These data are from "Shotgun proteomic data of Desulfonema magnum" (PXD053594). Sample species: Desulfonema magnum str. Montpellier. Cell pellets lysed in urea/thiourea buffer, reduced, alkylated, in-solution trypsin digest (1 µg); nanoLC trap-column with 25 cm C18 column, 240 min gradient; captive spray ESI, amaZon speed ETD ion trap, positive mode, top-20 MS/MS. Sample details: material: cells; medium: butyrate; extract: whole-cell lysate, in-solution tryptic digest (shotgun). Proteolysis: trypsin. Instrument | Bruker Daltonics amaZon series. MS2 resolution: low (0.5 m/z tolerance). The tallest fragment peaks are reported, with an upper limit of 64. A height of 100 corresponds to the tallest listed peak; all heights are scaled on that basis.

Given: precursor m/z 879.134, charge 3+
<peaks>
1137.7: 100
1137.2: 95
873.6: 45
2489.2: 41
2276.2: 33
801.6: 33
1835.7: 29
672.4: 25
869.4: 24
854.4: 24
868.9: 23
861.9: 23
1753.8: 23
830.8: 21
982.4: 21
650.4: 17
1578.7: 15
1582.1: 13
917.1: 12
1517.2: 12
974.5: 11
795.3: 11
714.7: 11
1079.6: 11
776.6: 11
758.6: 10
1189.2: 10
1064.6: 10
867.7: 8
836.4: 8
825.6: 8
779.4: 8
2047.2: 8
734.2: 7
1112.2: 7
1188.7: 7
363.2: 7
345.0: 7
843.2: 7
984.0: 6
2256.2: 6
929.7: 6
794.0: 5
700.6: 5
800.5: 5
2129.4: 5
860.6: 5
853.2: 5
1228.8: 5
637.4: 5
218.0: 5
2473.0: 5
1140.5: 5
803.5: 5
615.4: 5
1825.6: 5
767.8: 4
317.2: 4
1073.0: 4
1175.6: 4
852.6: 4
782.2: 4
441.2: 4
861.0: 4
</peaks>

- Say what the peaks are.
  m/z 672.4: y(6)
m/z 800.5: y(7)
m/z 929.7: y(8)
m/z 1228.8: y(11)
m/z 650.4: y(12)++
m/z 714.7: y(13)++
m/z 779.4: y(14)++
m/z 852.6: y(15)++
m/z 917.1: y(16)++
m/z 974.5: y(17)++
m/z 2047.2: y(18)
m/z 1137.2: y(20)++
m/z 758.6: y(20)+++
m/z 363.2: b(3)
m/z 803.5: b(7)
m/z 1835.7: b(16)
m/z 982.4: b(17)++
m/z 1188.7: b(21)++
m/z 2489.2: b(22)
m/z 830.8: b(22)+++
m/z 2256.2: y(20)-NH3
m/z 795.3: y(21)-H2O+++
m/z 1079.6: b(9) or y(19)-H2O++

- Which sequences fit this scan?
  FSKPEVDEFKEAGLEEKPSEVIK
Assignment confidence: 99%

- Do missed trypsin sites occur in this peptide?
  1: after K10.

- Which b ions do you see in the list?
  b3, b7, b16, b17, b21 and b22.

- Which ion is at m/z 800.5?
  mz=800.5; ion=y(7); description=the last 7 residues (KPSEVIK), charge 1+

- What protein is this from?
  FMN-binding protein (dnm_057680, A0A975GQ59), residues 85 to 107.